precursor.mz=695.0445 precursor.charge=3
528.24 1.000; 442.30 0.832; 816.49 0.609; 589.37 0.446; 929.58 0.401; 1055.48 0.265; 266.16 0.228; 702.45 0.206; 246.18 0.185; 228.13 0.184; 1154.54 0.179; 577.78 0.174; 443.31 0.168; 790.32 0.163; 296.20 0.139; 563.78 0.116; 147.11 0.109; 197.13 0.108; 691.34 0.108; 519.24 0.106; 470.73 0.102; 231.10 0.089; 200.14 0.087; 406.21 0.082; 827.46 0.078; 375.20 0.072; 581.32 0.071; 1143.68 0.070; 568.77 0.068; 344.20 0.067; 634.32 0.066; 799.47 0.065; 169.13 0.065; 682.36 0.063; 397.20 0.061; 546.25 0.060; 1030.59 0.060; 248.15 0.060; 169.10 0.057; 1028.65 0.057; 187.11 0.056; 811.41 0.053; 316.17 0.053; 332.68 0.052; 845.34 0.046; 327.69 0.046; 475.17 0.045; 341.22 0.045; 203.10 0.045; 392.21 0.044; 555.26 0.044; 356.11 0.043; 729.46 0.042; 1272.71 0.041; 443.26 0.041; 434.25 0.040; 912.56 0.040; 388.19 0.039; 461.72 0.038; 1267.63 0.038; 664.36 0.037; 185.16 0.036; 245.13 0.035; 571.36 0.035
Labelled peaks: 147.11 y1 +K; 246.18 y2 +V; 442.30 y4 +PV; 589.37 y5 +F; 702.45 y6 +I; 816.49 y7 +N; 929.58 y8 +L; 1028.65 y9 +V; 1143.68 y10 +D; 1272.71 y11 +E; 266.16 b2 +HK; 434.25 b4 +PA; 581.32 b5 +F; 682.36 b6 +T; 811.41 b7 +E; 406.21 b7^2+; 470.73 b8^2+ +E; 1055.48 b9 +D; 528.24 b9^2+; 1154.54 b10 +V; 577.78 b10^2+; 1267.63 b11 +L; 634.32 b11^2+; 691.34 b12^2+ +N; 799.47 y7-NH3; 912.56 y8-NH3; 248.15 b2-H2O; 664.36 b6-H2O; 332.68 b6-H2O^2+; 397.20 b7-H2O^2+; 461.72 b8-H2O^2+; 519.24 b9-H2O^2+; 568.77 b10-H2O^2+; 169.10 internal PA; 169.13 internal PV-CO; 197.13 internal PV; 200.14 internal LN-CO; 203.10 internal TE-CO; 228.13 internal LN; 231.10 internal TE; 245.13 internal FP; 296.20 internal PVV; 316.17 internal PAF; 341.22 internal LNI; 344.20 internal FPV; 375.20 internal NIF; 443.26 internal FPVV; 475.17 internal TEED; 546.25 internal PAFTE
Suggested sequence: HKPAFTEEDVLNIFPVVK
Est. probability: 0.99
Mods: none; Chemical formula: C98H151N23O27; Matched intensity: 88%; Bond coverage: 14 of 17; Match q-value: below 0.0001

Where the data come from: The study's record names Homo sapiens and Mus musculus. For digestion, trypsin was used. The mass spectrometer used for acquisition was Q Exactive.